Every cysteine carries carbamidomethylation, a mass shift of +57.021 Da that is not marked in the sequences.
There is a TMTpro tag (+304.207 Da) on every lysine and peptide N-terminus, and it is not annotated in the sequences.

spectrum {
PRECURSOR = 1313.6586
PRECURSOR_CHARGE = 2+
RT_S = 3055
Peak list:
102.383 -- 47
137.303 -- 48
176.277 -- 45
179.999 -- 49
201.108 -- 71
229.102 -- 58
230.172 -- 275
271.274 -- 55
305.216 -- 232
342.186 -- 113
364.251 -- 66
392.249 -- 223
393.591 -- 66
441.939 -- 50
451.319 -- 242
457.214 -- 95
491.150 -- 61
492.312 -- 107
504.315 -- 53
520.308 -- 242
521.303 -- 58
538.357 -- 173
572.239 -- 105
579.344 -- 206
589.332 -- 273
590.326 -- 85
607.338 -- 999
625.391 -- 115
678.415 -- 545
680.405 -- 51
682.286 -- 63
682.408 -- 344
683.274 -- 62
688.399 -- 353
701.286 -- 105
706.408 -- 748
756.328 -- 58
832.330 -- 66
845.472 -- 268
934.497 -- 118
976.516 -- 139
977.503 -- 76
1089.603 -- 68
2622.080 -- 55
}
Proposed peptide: SQSVPMLDDEMLMYGSSK
Confidence in the match: 0.99
Modifications: only the fixed ones
Molecular formula: C100[13C]14H186N22[15N]4O37S3
Calculated mass: 2625.2985 Da
Matched intensity: 83%
Bond coverage: 12 of 17
Protein match: Leucine-rich repeat-containing protein 7 (Lrrc7, Q80TE7)
Residues: 997-1014
Species: Mus musculus
Neutral mass: 2625.303 Da
Stretches of unproven order: P5-M6, L7-M11
Labelled peaks:
  201.108 internal-PM-CO
  229.102 internal-PM
  305.216 whole tag
  342.186 internal-PML
  364.251 a1
  392.249 b1
  451.319 y1
  457.214 internal-PMLD
  491.150 internal-DDEM
  492.312 a2
  520.308 b2
  538.357 y2
  572.239 internal-PMLDD
  579.344 a3
  589.332 b3-H2O
  607.338 b3
  625.391 y3
  678.415 a4
  682.408 y4
  688.399 b4-H2O
  701.286 internal-PMLDDE
  706.408 b4
  845.472 y5
  934.497 b6
  976.516 y6
  1089.603 y7

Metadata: Material from Mus musculus was analysed. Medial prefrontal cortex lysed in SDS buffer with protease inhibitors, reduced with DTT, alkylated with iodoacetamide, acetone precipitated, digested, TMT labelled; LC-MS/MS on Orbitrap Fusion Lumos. Conditions of this sample: material: medial prefrontal cortex. The proteins were cleaved with trypsin. Acquired on Orbitrap Fusion Lumos.